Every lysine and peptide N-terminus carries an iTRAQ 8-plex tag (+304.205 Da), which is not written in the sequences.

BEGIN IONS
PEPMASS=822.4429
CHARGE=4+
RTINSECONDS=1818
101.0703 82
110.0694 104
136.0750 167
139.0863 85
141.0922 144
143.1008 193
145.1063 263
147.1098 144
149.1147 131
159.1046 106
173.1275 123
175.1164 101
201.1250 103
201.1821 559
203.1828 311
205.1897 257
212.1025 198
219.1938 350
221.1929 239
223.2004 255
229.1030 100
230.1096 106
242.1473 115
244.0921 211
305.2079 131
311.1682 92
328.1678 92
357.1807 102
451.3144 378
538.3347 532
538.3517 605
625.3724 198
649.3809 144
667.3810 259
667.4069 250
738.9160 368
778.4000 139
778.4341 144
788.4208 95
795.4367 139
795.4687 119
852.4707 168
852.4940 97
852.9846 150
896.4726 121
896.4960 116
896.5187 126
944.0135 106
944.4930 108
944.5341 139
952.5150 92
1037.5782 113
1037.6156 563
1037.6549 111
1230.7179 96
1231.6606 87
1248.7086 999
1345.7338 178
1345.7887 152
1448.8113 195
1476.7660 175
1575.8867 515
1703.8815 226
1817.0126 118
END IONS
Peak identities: 101.0703 Imm-Q, 328.1678 internal PMV, 451.3144 y1, 538.3517 y2, 649.3809 y3-H2O, 667.3810 y3, 738.9160 b8++, 778.4341 y4-NH3, 795.4367 y4, 852.4707 b10++, 896.4960 y5, 944.0135 b12-NH3++, 952.5150 b12++, 1037.6156 b4, 1230.7179 b6-H2O, 1248.7086 b6, 1345.7887 b7, 1575.8867 b9, 1817.0126 b11
Sequence: GNKEPNPMVQLSIQDMTQESK
ID confidence: firm, 99%
Next best: none close
PTMs: only the fixed ones
Monoisotopic mass: 3285.7465 Da
Explained intensity: 40%
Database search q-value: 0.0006
Protein: Extended synaptotagmin 1 (ESYT1, A0ABI7ZPZ3)
Residues: 495-515
Organism: Felis catus

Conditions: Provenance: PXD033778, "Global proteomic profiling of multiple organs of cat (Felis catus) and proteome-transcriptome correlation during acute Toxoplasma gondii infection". Origin (species): Felis catus. The sample: time: 7 days post-infection. Digestion protease: trypsin. Instrument of acquisition: TripleTOF 5600.